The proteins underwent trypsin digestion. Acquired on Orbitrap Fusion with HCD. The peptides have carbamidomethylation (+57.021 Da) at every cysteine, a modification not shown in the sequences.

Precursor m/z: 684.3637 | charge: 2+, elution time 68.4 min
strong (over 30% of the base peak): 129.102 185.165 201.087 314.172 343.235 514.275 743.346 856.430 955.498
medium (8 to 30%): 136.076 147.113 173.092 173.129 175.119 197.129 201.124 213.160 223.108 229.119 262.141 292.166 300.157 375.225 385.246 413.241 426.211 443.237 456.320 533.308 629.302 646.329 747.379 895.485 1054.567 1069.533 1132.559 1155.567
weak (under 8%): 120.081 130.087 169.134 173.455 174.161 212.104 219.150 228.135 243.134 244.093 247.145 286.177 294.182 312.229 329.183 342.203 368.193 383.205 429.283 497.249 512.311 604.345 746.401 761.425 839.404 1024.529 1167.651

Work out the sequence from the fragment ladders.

Since the precursor at m/z 684.3637 has charge 2+, its neutral mass is 1366.713 Da.

The y-ion series, read from the C-terminus, with a start of 19.018 (water plus a proton):
y1 175.119: +156.101 = R
y? 443.237: +268.118 = a gap (could be H + M, in either order)
y? 514.275: +71.038 = A
y? 629.302: +115.027 = D
y? 743.346: +114.044 = N
y? 856.430: +113.084 = L/I
y? 955.498: +99.068 = V
y? 1054.567: +99.069 = V
y? 1167.651: +113.084 = L/I
Gap between the last y ion and the whole peptide (MH+): 200.07 = a gap (could be A + E, in either order)

b ions in order from the N-terminus, measured from a proton (1.007):
b2 201.087: +200.080 = a gap (could be A + E, in either order)
b3 314.172: +113.085 = L/I
b4 413.241: +99.069 = V
b5 512.311: +99.070 = V

What the steps support is [200.080]LVVLNDA[268.118]R; they leave the rest open. L is written for L/I.

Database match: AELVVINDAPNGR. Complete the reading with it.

AE accounts for the 200.080 gap (calc. 200.080).
PNG accounts for the 268.118 gap (calc. 268.117).
Calculated mass 1366.720 Da; observed 1366.713 Da.

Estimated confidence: 90%
Fragment ions: y1 at 175.12, y4 at 443.24, y5 at 514.28, y6 at 629.30, y7 at 743.35, y8 at 856.43, y9 at 955.50, y10 at 1054.57, y11 at 1167.65, b2 at 201.09, b3 at 314.17, b4 at 413.24, b5 at 512.31, y4-NH3 at 426.21, y5-NH3 at 497.25, y8-NH3 at 839.40, a2 at 173.09, a3 at 286.18, a4 at 385.25, internal-LV-CO at 185.17, internal-PN at 212.10, internal-LV at 213.16, internal-IN at 228.14, internal-EL at 243.13, internal-LVV at 312.23, internal-ELV at 342.20